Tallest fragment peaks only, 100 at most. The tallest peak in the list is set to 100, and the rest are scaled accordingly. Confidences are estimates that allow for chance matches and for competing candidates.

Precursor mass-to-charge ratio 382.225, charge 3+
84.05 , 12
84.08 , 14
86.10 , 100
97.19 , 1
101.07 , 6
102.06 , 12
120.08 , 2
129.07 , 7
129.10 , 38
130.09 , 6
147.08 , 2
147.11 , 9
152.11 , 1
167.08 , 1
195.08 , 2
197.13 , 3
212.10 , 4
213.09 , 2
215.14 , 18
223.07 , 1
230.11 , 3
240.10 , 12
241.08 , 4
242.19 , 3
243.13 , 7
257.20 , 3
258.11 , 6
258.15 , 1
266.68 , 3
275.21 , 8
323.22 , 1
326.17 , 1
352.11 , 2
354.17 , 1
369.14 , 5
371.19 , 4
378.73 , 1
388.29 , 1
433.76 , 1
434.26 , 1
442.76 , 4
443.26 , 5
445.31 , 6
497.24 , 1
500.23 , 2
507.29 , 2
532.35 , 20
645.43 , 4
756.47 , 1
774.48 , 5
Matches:
* LEQEISGLKK (prob. 0.99)
Elemental formula: C50H89N13O17
Explained intensity: 89%
Backbone bonds with an ion: 8 of 9
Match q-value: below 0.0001
Measured neutral mass: 1143.653 Da
Assigned peaks: y1 147.11, y2 275.21, y3 388.29, y4 445.31, y5 532.35, y5++ 266.68, y6 645.43, y6++ 323.22, y7 774.48, b2 243.13, b3 371.19, b4 500.23, y1-H2O 129.10, y1-NH3 130.09, y2-H2O 257.20, y7-H2O 756.47, y7-H2O++ 378.73, y8-H2O++ 442.76, y8-NH3++ 443.26, y9-H2O++ 507.29, b3-NH3 354.17, a2 215.14, internal EQ-CO 230.11, internal EQ-H2O 240.10, internal LK 242.19, internal EQ 258.11, internal ISG 258.15, immonium E-H2O 84.05, immonium K-NH3 84.08, immonium L/I 86.10, immonium Q 101.07, immonium E 102.06

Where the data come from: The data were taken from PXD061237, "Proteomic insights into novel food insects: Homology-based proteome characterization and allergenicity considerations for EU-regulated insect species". Sample conditions: material: dried whole insect powder. Protein cleavage by trypsin. Instrument used: Q Exactive HF.